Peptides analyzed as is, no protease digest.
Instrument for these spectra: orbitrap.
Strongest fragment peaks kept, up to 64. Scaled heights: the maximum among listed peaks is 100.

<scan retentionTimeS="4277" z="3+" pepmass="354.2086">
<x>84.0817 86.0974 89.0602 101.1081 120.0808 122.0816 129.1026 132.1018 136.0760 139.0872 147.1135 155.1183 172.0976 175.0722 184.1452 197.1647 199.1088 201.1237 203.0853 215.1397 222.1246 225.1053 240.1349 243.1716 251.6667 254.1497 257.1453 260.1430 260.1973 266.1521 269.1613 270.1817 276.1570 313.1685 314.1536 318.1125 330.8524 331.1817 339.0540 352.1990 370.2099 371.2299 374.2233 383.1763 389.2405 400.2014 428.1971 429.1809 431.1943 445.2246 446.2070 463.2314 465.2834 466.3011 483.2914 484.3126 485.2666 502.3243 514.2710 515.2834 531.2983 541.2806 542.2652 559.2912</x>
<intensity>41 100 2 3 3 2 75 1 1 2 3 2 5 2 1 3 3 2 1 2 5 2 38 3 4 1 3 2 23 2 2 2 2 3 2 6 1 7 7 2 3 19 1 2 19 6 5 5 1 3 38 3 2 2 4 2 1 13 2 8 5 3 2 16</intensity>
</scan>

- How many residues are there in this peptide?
  9 amino acid residues.

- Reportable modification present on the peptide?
  No reportable modification.

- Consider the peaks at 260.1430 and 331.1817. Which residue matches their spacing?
  For a gap of 71.0387, the match is alanine (A), with residue mass 71.0371.

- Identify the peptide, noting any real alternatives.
  KMADILEKI (near certain)

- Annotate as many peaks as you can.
  Imm-L/I	86.0974
Imm-K-NH3	84.0817
b4	446.2070
y2	260.1973
y3	389.2405
y3-H2O	371.2299
b5	559.2912
y4	502.3243
b3	331.1817
int(MAD)	318.1125
b4-H2O	428.1971
a5	531.2983
b4-NH3	429.1809
y4²⁺	251.6667
y2-NH3	243.1716
b3-H2O	313.1685
b5-H2O	541.2806
a1	101.1081
b2	260.1430
y4-H2O	484.3126
b3-NH3	314.1536
b5-NH3	542.2652
y1	132.1018
int(MADI)	431.1943
int(MA)	203.0853